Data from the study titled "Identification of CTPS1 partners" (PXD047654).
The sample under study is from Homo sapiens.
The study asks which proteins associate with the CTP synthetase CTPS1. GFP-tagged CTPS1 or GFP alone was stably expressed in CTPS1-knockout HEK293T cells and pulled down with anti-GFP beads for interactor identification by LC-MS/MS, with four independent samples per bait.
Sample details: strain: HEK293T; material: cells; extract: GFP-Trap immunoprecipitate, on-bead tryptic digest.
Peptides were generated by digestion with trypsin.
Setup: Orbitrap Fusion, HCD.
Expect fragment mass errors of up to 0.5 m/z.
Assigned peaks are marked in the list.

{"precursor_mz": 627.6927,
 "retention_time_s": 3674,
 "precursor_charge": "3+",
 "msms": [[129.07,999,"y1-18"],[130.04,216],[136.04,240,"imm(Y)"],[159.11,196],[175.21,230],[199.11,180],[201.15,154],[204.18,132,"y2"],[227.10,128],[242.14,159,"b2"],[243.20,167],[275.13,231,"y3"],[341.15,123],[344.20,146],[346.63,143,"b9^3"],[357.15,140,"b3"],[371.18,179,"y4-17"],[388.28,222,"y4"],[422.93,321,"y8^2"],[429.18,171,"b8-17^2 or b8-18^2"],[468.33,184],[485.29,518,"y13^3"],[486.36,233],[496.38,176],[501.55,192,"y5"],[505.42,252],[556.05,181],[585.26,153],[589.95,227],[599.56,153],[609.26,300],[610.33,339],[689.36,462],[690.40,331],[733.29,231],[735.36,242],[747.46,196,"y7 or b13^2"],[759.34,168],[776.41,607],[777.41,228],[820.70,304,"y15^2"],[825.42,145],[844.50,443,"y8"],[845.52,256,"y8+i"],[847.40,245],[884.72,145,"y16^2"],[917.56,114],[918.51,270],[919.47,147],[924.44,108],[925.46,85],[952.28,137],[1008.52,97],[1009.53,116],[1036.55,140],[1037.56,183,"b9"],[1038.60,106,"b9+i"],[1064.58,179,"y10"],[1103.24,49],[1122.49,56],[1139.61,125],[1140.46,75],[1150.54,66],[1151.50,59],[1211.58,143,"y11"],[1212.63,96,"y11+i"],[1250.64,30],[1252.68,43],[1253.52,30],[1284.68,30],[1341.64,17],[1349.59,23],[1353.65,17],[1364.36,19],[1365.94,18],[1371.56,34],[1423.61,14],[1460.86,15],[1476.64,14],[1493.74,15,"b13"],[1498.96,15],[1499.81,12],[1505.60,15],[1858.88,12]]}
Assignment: LKDANKFGYPFVIIAGK
Estimated confidence: 99%
Formula: C91H141N21O22 | Monoisotopic mass: 1880.0560 Da | Bond coverage: 11 of 16 | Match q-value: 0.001 | From protein: Probable proline--tRNA ligase, mitochondrial (PARS2, Q7L3T8) | Residues: 422-438 | Measured neutral mass: 1880.056 Da | Order taken from the database: N5-K6, G8-Y9, P10-V12, G16-K17